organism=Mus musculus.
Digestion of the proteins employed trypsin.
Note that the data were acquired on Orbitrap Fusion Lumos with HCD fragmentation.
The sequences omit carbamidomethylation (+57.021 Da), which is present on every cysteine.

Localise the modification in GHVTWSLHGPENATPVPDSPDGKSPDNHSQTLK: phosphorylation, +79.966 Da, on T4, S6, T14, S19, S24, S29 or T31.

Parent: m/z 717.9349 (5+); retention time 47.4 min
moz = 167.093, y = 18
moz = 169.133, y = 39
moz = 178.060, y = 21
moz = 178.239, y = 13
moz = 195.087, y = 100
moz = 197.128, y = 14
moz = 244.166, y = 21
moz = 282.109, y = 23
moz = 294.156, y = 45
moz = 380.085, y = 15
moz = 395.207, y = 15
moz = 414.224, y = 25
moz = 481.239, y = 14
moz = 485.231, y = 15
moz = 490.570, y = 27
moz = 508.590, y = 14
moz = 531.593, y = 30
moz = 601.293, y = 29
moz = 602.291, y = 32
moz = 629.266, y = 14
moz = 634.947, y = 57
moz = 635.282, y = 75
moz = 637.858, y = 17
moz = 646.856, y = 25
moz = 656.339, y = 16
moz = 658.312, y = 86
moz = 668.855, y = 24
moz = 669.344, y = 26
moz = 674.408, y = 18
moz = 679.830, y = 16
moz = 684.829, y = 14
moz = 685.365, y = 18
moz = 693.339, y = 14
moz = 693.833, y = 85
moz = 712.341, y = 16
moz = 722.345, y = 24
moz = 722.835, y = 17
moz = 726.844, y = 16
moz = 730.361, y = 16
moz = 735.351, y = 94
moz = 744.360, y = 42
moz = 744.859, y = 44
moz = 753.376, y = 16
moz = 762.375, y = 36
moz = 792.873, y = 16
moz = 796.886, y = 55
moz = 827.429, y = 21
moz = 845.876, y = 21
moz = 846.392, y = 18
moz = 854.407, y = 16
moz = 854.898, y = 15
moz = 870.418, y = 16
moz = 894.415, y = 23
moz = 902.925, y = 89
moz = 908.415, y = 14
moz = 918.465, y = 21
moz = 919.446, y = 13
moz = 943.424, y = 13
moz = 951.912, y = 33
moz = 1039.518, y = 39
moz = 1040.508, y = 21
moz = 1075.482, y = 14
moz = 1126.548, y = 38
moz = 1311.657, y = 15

Putting the modification on S19 matches y17^3 at 634.947, b14^2 at 744.360 and y17^2 at 951.912; putting it on T14 does not. Evidence: y12^2 at 656.339, y14^2 at 762.375 and y10 at 1126.548. Fits S19. Does not fit S24. ion(s): y14^2 at 762.375, y9 at 1039.518 and y10 at 1126.548 | fits: S19 | does not fit: S29. The modification is located at S19, i.e. GHVTWSLHGPENATPVPDS[Phospho]PDGKSPDNHSQTLK.

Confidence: 99%
Peaks accounted for: 827.429 y7, 414.224 y7^2, 1039.518 y9, 1126.548 y10, 1311.657 y12, 656.339 y12^2, 762.375 y14^2, 508.590 y14^3, 845.876 y15^2, 951.912 y17^2, 634.947 y17^3, 195.087 b2, 294.156 b3, 395.207 b4, 918.465 b8, 601.293 b11^2, 658.312 b12^2, 693.833 b13^2, 744.360 b14^2, 792.873 b15^2, 753.376 y14-18^2, 796.886 y15-98^2, 854.407 y16-98^2, 902.925 y17-98^2, 684.829 b13-18^2, 735.351 b14-18^2, 167.093 a2, 169.133 PV-28 internal, 197.128 PV internal, 380.085 PDS[Phospho] internal, 635.282 y17^3 13C, 744.859 b14^2 13C